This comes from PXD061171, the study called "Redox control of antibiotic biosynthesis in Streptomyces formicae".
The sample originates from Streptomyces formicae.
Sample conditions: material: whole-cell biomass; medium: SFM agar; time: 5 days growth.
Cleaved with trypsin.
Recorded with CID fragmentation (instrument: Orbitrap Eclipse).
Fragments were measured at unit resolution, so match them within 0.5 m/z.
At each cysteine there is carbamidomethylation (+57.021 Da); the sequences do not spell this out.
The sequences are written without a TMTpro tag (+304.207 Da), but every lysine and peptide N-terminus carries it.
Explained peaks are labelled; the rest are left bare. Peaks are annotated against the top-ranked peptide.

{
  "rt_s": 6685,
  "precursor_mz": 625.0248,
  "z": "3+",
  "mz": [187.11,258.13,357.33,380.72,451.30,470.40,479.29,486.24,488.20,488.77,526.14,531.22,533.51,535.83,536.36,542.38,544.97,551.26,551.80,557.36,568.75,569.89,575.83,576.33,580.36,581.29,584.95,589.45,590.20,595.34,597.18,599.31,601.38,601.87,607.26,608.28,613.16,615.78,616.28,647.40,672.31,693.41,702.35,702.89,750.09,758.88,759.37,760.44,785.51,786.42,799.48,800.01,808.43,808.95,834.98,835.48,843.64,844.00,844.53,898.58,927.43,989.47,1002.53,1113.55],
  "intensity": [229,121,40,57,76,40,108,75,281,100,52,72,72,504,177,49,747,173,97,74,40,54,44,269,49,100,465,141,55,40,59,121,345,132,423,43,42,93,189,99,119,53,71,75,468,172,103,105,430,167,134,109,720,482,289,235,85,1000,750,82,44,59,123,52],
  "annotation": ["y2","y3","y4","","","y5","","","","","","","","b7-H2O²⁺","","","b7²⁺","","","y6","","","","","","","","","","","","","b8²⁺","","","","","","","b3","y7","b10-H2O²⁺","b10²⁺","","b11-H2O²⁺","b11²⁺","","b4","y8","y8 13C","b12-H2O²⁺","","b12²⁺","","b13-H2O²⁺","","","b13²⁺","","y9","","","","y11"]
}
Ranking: {"VNEINTLLDSLVAPA": "90%"}
Chemical formula: C77[13C]7H142N18[15N]2O27; Explained intensity: 51%; From protein: Circadian input-output histidine kinase CikA (KY5_2675, A0A291Q895); Protein's organism: Streptomyces formicae; Measured neutral mass: 1872.053 Da; Cleavage: one end was not made by the enzyme